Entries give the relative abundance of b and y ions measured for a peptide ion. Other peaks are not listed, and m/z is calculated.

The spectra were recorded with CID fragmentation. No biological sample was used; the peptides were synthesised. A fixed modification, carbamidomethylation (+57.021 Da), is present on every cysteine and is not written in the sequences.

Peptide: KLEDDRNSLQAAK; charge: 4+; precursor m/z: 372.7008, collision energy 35
109.579 1 y(2)^2
145.097 5 y(3)^2
147.113 16 y(1)
186.118 6 b(3)^2
209.126 55 y(4)^2
218.150 17 y(2)
242.186 4 b(2)
253.133 3 b(6)^3
265.668 2 y(5)^2
289.187 229 y(3)
291.147 6 b(7)^3
301.145 25 b(5)^2
309.184 12 y(6)^2
320.158 288 b(8)^3
334.849 51 y(9)^3
357.852 671 b(9)^3
366.206 8 y(7)^2
371.229 1 b(3)
373.191 1 y(10)^3
379.196 5 b(6)^2
400.539 302 b(10)^3
416.206 14 y(11)^3
417.246 999 y(4)
424.218 30 b(11)^3
436.217 27 b(7)^2
444.257 19 y(8)^2
447.897 13 b(12)^3
453.900 15 y(12)^3
479.733 814 b(8)^2
486.256 57 b(4)
501.770 69 y(9)^2
530.330 2 y(5)
536.275 360 b(9)^2
559.283 2 y(10)^2
600.304 37 b(10)^2
601.283 8 b(5)
617.362 16 y(6)
671.341 1 b(12)^2
680.347 1 y(12)^2
731.405 1 y(7)
757.384 1 b(6)

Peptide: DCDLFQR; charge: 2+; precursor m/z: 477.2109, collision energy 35
175.119 108 y(1)
276.065 353 b(2)
282.169 37 y(4)^2
303.178 265 y(2)
391.092 384 b(3)
419.697 130 y(6)^2
450.246 609 y(3)
504.176 242 b(4)
563.330 230 y(4)
651.244 171 b(5)
678.357 999 y(5)
779.303 109 b(6)
838.388 1 y(6)

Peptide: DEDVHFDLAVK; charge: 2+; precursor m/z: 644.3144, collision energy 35
245.077 90 b(2)
246.181 69 y(2)
273.168 1 y(5)^2
317.218 37 y(3)
360.104 410 b(3)
372.153 10 b(6)^2
415.232 307 y(7)^2
429.667 3 b(7)^2
430.302 321 y(4)
459.172 66 b(4)
464.766 341 y(8)^2
486.209 9 b(8)^2
522.280 345 y(9)^2
545.329 140 y(5)
571.262 7 b(10)^2
586.801 300 y(10)^2
596.231 244 b(5)
692.398 590 y(6)
743.299 108 b(6)
829.457 999 y(7)
858.326 332 b(7)
928.525 127 y(8)
971.411 84 b(8)
1042.448 270 b(9)
1043.552 188 y(9)
1141.516 293 b(10)

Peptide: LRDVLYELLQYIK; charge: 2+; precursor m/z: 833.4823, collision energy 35
260.197 75 y(2)
270.192 48 b(2)
385.219 150 b(3)
389.247 10 y(6)^2
423.260 273 y(3)
445.243 33 b(7)^2
453.768 4 y(7)^2
484.288 83 b(4)
501.785 156 b(8)^2
535.300 84 y(8)^2
551.319 165 y(4)
558.327 133 b(9)^2
591.842 10 y(9)^2
597.372 210 b(5)
622.356 141 b(10)^2
641.376 8 y(10)^2
664.403 215 y(5)
698.890 203 y(11)^2
703.888 342 b(11)^2
760.430 330 b(12)^2
760.435 330 b(6)
776.940 76 y(12)^2
777.487 334 y(6)
889.478 725 b(7)
906.529 148 y(7)
1002.562 753 b(8)
1069.593 216 y(8)
1115.646 711 b(9)
1182.677 117 y(9)
1243.704 999 b(10)
1281.745 115 y(10)
1396.772 174 y(11)
1406.768 629 b(11)
1519.852 400 b(12)
1552.873 1 y(12)

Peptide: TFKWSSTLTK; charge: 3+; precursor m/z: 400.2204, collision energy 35
147.113 32 y(1)
181.126 14 y(3)^2
189.113 13 b(3)^2
231.650 83 y(4)^2
248.160 87 y(2)
249.123 169 b(2)
275.166 47 y(5)^2
282.152 63 b(4)^2
318.682 27 y(6)^2
325.668 161 b(5)^2
361.245 254 y(3)
369.184 92 b(6)^2
377.218 25 b(3)
411.721 20 y(7)^2
419.708 47 b(7)^2
462.292 390 y(4)
475.769 999 y(8)^2
476.250 600 b(8)^2
526.774 148 b(9)^2
549.303 681 y(9)^2
549.324 681 y(5)
563.298 37 b(4)
636.356 55 y(6)
650.330 66 b(5)
737.362 38 b(6)
822.436 82 y(7)
838.409 16 b(7)
950.531 1 y(8)
951.493 4 b(8)

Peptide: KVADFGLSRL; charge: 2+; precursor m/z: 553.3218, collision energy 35
228.171 82 b(2)
273.174 1 y(5)^2
281.155 29 b(5)^2
288.203 27 y(2)
299.208 47 b(3)
366.208 1 b(7)^2
375.235 105 y(3)
404.222 5 y(7)^2
414.235 541 b(4)
439.740 2 y(8)^2
487.775 197 b(9)^2
488.319 299 y(4)
489.274 33 y(9)^2
545.341 684 y(5)
561.303 50 b(5)
618.325 23 b(6)
692.409 988 y(6)
731.409 58 b(7)
807.436 243 y(7)
818.441 20 b(8)
878.473 999 y(8)
974.542 3 b(9)
977.541 592 y(9)

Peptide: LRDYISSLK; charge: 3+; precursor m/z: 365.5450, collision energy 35
147.113 13 y(1)
174.118 3 y(3)^2
193.113 3 b(3)^2
217.634 139 y(4)^2
260.197 102 y(2)
270.192 10 b(2)
274.645 74 b(4)^2
331.187 378 b(5)^2
347.229 90 y(3)
355.708 1 y(6)^2
374.703 29 b(6)^2
385.219 13 b(3)
413.221 5 y(7)^2
418.219 4 b(7)^2
434.261 999 y(4)
474.761 5 b(8)^2
491.272 9 y(8)^2
547.345 42 y(5)
548.283 339 b(4)
661.367 65 b(5)
710.408 2 y(6)
748.399 2 b(6)
825.435 1 y(7)
835.431 1 b(7)